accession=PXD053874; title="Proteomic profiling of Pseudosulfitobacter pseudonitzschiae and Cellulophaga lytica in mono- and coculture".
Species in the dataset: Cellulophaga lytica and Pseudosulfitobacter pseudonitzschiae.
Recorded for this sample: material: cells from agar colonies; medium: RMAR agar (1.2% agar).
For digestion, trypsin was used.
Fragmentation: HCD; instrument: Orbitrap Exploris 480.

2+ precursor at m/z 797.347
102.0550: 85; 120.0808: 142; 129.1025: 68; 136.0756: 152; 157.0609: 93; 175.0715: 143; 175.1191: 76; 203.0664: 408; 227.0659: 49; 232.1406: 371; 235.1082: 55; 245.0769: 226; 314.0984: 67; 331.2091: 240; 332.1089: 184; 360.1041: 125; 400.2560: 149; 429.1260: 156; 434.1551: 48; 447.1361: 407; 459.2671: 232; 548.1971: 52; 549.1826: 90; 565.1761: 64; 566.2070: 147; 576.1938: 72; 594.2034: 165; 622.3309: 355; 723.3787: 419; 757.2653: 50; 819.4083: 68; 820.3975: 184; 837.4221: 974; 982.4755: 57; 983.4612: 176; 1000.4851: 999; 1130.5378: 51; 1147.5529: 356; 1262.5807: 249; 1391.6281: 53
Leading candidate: SDEDFYNTYQVGR - high, 99%
Molecular formula: C69H96N18O26; Calculated mass: 1592.6743 Da; Share of listed intensity explained: 92%; Cleavages seen: 11 of 12; Protein: TM2 domain-containing protein (Celly_1754, F0RBF6); Protein positions: 88-100; Organism: Cellulophaga lytica; Residues whose order the peaks leave open: S1-D2
Interpreted peaks:
102.0550: imm(E)
120.0808: imm(F)
136.0756: imm(Y)
175.0715: a(2)+
175.1191: y(1)+
203.0664: b(2)+
227.0659: internal DE-H2O
232.1406: y(2)+
245.0769: internal DE
314.0984: b(3)-H2O+
331.2091: y(3)+
332.1089: b(3)+
360.1041: internal DED
429.1260: b(4)-H2O+
447.1361: b(4)+
459.2671: y(4)+
566.2070: a(5)+
576.1938: b(5)-H2O+
594.2034: b(5)+
622.3309: y(5)+
723.3787: y(6)+
757.2653: b(6)+
819.4083: y(7)-H2O+
820.3975: y(7)-NH3+
837.4221: y(7)+
982.4755: y(8)-H2O+
983.4612: y(8)-NH3+
1000.4851: y(8)+
1147.5529: y(9)+
1262.5807: y(10)+
1391.6281: y(11)+